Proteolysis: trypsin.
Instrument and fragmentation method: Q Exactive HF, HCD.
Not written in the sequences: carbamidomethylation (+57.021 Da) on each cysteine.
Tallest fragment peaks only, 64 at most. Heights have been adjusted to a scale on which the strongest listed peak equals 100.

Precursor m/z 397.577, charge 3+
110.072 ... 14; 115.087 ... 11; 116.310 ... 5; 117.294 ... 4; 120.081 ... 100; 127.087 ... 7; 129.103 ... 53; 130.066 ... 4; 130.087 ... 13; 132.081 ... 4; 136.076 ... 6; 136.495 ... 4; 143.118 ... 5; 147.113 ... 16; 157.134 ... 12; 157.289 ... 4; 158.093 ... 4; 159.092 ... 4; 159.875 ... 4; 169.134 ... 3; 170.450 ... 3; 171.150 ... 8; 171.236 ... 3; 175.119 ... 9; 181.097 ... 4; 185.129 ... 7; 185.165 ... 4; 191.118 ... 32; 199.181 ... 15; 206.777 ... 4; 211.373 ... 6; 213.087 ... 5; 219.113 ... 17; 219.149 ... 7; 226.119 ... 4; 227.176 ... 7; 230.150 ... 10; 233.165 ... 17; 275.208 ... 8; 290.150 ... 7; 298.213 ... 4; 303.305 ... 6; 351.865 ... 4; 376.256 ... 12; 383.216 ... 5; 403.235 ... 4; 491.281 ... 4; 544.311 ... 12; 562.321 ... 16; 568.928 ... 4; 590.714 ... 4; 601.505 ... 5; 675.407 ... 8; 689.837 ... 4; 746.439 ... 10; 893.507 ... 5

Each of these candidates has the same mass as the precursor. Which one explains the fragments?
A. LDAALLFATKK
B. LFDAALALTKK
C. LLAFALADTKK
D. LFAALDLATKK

C, namely LLAFALADTKK.

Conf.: 99%
Identified fragments: 147.113 [y1 +K]; 275.208 [y2 +K]; 376.256 [y3 +T]; 491.281 [y4 +D]; 562.321 [y5 +A]; 675.407 [y6 +L]; 746.439 [y7 +A]; 893.507 [y8 +F]; 227.176 [b2 +LL]; 298.213 [b3 +A]; 129.103 [y1-H2O]; 130.087 [y1-NH3]; 544.311 [y5-H2O]; 199.181 [a2]; 157.134 [LA-CO internal]; 185.129 [LA internal]; 191.118 [AF-CO internal]; 219.113 [AF internal]; 230.150 [TK internal]; 290.150 [AFA internal]; 403.235 [LAFA internal]; 120.081 [Imm-F]